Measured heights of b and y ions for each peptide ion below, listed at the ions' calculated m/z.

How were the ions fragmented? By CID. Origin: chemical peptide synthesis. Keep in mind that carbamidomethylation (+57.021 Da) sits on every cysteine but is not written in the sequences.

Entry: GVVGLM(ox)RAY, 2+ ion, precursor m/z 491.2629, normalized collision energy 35
157.097 2 b2
182.081 13 y1
253.118 3 y2
256.166 8 b3
313.187 3 b4
365.207 4 b7^2+
400.726 47 b8^2+
409.219 10 y3
413.218 100 y7^2+
426.271 12 b5
462.752 4 y8^2+
556.255 20 y4
573.307 7 b6
669.339 8 y5
726.360 43 y6
729.408 5 b7
800.445 36 b8
825.429 10 y7

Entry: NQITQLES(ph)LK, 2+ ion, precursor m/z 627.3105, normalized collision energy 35
243.109 41 b2
260.197 5 y2
356.193 42 b3
427.195 35 y3
449.718 3 y7^2+
457.241 7 b4
506.260 7 y8^2+
556.238 16 y4
570.289 13 y9^2+
585.299 18 b5
669.322 19 y5
698.383 7 b6
797.380 7 y6
827.426 15 b7
898.428 100 y7
994.424 4 b8
1011.512 76 y8
1107.508 5 b9

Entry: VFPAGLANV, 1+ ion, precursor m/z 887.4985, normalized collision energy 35
472.255 1 b5
473.272 2 y5
585.340 16 b6
641.362 100 y7
656.377 26 b7
770.420 13 b8
788.430 2 y8

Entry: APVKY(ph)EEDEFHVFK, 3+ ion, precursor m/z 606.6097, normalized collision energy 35
197.128 2 y3^2+
265.658 5 y4^2+
268.166 7 b3
294.181 27 y2
339.192 25 y5^2+
384.670 7 b6^2+
393.250 23 y3
396.261 9 b4
403.713 12 y6^2+
449.191 11 b7^2+
461.227 29 y7^2+
506.705 30 b8^2+
530.309 36 y4
571.226 48 b9^2+
590.269 9 y9^2+
639.290 4 b5
644.760 7 b10^2+
677.377 36 y5
711.784 11 y10^2+
713.290 68 b11^2+
762.824 73 b12^2+
768.333 11 b6
775.832 59 y11^2+
806.420 21 y6
825.366 100 y12^2+
836.358 77 b13^2+
873.892 41 y13^2+
897.375 20 b7
921.446 16 y7
1012.402 27 b8
1050.489 5 y8
1141.445 12 b9
1288.513 7 b10

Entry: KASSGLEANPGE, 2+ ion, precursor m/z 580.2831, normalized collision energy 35
205.082 2 y2
302.135 64 y3
416.178 11 y4
429.719 1 b9^2+
478.246 5 b10^2+
487.215 3 y5
506.757 11 b11^2+
544.309 13 b6
616.257 9 y6
673.352 8 b7
744.389 16 b8
858.432 100 b9
873.395 1 y9
960.427 1 y10
1012.506 6 b11

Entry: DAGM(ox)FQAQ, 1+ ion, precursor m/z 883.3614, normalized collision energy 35
346.172 3 y3
391.128 6 b4
493.241 11 y4
538.197 11 b5
640.276 2 y5
666.255 43 b6
697.297 16 y6
737.292 100 b7
768.334 2 y7

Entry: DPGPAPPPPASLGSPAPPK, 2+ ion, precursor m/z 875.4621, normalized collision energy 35
341.218 7 y3
438.198 20 b5
509.308 1 y5
535.251 3 b6
559.814 11 y12^2+
608.340 6 y13^2+
653.362 2 y7
656.867 100 y14^2+
692.385 2 y15^2+
740.912 3 y16^2+
766.446 1 y8
769.422 25 y17^2+
817.949 9 y18^2+
853.478 2 y9
1021.568 2 y11
1097.563 1 b12
1118.620 10 y12
1154.584 2 b13
1215.673 20 y13
1241.616 2 b14
1312.726 83 y14
1383.763 3 y15
1409.706 6 b16
1480.816 1 y16
1537.837 1 y17

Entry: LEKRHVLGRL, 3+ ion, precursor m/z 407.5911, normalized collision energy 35
243.134 11 b2
279.192 4 y5^2+
332.698 17 b5^2+
345.224 20 y3
347.722 7 y6^2+
371.229 1 b3
382.232 36 b6^2+
425.772 10 y7^2+
438.774 7 b7^2+
458.309 46 y4
489.820 100 y8^2+
527.330 3 b4
545.336 7 b9^2+
554.341 39 y9^2+
557.377 11 y5
664.389 6 b5
694.436 1 y6

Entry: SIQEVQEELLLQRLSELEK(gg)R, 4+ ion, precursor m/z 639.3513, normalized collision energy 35
201.123 2 b2
329.182 1 b3
417.257 2 y2
500.295 1 y11^3+
537.990 1 y12^3+
546.299 2 y3
572.825 1 y8^2+
666.704 3 y15^3+
693.397 5 y10^2+
699.727 5 y16^3+
742.741 18 y17^3+
749.939 4 y11^2+
783.928 1 b13^2+
785.427 100 y18^3+
788.426 1 y5
875.458 1 y6
935.523 1 y14^2+